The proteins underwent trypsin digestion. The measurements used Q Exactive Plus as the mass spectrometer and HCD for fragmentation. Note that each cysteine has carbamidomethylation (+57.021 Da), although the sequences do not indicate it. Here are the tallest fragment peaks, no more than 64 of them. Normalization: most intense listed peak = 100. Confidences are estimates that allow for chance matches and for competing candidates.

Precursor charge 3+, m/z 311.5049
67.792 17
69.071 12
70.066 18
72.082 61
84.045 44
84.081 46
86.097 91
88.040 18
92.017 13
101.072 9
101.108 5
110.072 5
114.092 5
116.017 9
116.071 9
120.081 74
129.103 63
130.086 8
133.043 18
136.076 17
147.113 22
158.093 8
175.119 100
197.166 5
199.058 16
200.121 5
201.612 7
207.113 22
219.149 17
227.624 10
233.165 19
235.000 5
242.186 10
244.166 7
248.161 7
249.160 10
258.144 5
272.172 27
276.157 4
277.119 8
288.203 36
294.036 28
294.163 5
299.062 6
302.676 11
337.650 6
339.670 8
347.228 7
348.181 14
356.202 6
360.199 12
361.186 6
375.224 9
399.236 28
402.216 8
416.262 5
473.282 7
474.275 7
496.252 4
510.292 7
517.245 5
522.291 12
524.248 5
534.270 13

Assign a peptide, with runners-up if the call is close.
#1 KLCDQIR (0.95)

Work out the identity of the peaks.
175.119  y1
288.203  y2
416.262  y3
242.186  b2
402.216  b3
201.612  b3++
517.245  b4
158.093  y1-NH3
399.236  y3-NH3
200.121  y3-NH3++
337.650  y5-NH3++
101.108  a1
84.045  imm Q-NH3
84.081  imm K-NH3
86.097  imm L/I
88.040  imm D
101.072  imm Q
133.043  imm C(cam)

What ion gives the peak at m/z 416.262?
The ion at m/z 416.262 is y3, corresponding to the last 3 residues (QIR), charge 1+.

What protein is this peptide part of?
Hydroxyacid-oxoacid transhydrogenase, mitochondrial (WBGene00095430, A0A2A6C2R1, Pristionchus pacificus), residues 366 to 372.

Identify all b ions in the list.
b2, b3 and b4.

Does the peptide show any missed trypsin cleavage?
1, on the C-terminal side of K1.